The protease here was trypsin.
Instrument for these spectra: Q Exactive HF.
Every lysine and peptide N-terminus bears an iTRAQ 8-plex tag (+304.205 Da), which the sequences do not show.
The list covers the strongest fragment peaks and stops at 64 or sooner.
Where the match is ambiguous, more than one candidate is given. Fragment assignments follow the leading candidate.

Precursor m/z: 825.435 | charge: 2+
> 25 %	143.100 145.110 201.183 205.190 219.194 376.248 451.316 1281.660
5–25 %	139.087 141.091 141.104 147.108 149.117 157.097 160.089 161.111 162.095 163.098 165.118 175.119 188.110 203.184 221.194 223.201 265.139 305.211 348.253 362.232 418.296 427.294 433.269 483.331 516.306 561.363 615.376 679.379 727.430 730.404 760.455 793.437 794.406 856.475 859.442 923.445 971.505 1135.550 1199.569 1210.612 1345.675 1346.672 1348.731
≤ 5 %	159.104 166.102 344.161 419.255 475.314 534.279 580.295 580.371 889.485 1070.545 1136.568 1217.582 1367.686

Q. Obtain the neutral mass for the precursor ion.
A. 1648.855 Da, obtained as 2 × (m/z − 1.00728).

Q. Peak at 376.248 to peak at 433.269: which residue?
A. Gap 57.021: glycine (G), residue mass 57.021.

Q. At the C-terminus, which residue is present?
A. It is lysine (K).

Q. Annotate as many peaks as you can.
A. {"y1": 451.316, "y2": 580.371, "y3": 727.430, "y4": 856.475, "y5": 971.505, "y7": 1217.582, "b1": 376.248, "b2": 433.269, "b4": 679.379, "b5": 794.406, "b6": 923.445, "b8": 1199.569, "b3-CH4SO": 516.306, "b4-CH4SO": 615.376, "b5-CH4SO": 730.404, "a1": 348.253, "parent-CH4SO++": 793.437, "intact tag": 305.211}

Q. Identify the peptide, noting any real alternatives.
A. {"AGM[Oxidation]VDEFEK": "very strong"}